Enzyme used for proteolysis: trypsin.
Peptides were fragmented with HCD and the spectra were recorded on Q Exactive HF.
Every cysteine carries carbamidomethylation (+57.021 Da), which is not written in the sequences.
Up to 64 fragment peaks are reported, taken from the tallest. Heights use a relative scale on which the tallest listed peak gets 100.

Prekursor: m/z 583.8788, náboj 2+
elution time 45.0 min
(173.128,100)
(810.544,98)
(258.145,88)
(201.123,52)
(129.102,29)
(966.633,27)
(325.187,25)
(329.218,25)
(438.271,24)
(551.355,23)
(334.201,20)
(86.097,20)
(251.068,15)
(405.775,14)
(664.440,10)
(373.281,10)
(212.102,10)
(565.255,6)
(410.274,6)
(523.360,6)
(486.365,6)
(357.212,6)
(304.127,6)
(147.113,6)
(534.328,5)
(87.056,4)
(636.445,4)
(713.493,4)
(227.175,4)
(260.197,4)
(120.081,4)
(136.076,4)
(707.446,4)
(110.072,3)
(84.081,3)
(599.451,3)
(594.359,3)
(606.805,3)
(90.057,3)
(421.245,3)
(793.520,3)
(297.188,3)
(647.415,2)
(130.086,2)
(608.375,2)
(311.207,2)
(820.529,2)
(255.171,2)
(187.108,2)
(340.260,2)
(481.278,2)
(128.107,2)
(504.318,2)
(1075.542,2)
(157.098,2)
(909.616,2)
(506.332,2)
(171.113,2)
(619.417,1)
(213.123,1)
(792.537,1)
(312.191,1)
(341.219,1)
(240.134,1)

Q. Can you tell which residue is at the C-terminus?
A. That is lysine (K).

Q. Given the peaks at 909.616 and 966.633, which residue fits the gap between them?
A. Gap: 57.017 | Match: glycine (G) | Residue mass: 57.021

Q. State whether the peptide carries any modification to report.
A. No, there is none to report.

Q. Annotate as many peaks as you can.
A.
173.128: a2
810.544: y7
258.145: b3
201.123: b2
129.102: y1-H2O
966.633: y9
325.187: int(PNL)
329.218: a4
438.271: int(PNLL)
551.355: int(PNLLL)
86.097: immonium L/I
405.775: y7++
664.440: int(PNLLLL)
373.281: y3
212.102: int(PN)
486.365: y4
357.212: b4
147.113: y1
87.056: immonium N
713.493: y6
227.175: int(LL)
260.197: y2
84.081: immonium K-NH3
599.451: y5
793.520: y7-NH3
130.086: y1-NH3
340.260: int(LLL)
157.098: int(GV)
909.616: y8
171.113: int(LG)
341.219: int(NLL)
240.134: b3-H2O

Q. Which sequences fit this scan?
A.
* SLGVPNLLLLK, 99%

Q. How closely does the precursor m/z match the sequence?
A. Taking 583.8790 as the calculated m/z, the error equals -0.3 ppm.

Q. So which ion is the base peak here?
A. The identity of the m/z 173.128 peak is a2: the first 2 residues (SL), charge 1+, minus CO.

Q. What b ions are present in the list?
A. b2, b3 and b4.

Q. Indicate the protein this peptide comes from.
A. VWFA domain-containing protein (pdam_00007340, A0A3M6V1K1, Pocillopora damicornis), residues 234 to 244; the same sequence is also encoded elsewhere (other genes: 1).